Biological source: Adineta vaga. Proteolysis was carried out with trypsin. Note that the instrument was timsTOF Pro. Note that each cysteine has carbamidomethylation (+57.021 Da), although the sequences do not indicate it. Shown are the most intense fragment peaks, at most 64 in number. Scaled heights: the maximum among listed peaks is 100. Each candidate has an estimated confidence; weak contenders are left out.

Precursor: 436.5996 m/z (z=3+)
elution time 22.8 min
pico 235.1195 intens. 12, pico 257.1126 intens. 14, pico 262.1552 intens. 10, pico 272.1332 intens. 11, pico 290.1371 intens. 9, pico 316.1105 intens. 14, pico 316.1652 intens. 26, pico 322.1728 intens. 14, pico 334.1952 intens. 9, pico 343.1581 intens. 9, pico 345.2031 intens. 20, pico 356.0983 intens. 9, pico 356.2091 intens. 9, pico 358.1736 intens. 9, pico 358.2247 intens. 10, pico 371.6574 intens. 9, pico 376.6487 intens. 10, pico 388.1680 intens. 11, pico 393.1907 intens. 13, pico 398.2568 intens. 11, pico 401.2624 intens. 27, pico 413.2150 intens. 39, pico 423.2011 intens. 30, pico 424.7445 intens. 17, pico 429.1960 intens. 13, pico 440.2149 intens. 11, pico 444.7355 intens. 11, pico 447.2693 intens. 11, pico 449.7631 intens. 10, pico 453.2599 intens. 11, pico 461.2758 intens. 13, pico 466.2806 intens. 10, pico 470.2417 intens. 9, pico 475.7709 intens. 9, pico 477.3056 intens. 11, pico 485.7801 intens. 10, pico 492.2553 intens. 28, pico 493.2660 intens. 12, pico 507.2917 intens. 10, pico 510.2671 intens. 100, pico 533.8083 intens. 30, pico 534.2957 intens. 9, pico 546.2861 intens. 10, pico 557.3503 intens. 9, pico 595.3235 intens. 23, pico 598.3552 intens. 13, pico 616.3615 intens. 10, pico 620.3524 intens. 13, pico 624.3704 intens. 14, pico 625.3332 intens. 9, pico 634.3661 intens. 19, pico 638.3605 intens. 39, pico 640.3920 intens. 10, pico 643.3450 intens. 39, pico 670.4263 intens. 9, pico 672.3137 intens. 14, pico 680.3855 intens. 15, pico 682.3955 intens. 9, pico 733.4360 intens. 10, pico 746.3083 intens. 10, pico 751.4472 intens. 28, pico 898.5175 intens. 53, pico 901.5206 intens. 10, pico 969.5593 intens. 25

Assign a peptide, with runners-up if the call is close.
LKPAFIKPHGTV (99%)

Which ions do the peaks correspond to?
PAF internal at 316.1652, y10^3 at 356.2091, PHGT internal at 393.1907, y4 at 413.2150, y8^2 at 449.7631, y5-H2O at 492.2553, y5 at 510.2671, y10^2 at 533.8083, b5 at 557.3503, y6-H2O at 620.3524, y6 at 638.3605, b6 at 670.4263, y7-H2O at 733.4360, y7 at 751.4472, y8 at 898.5175, y9 at 969.5593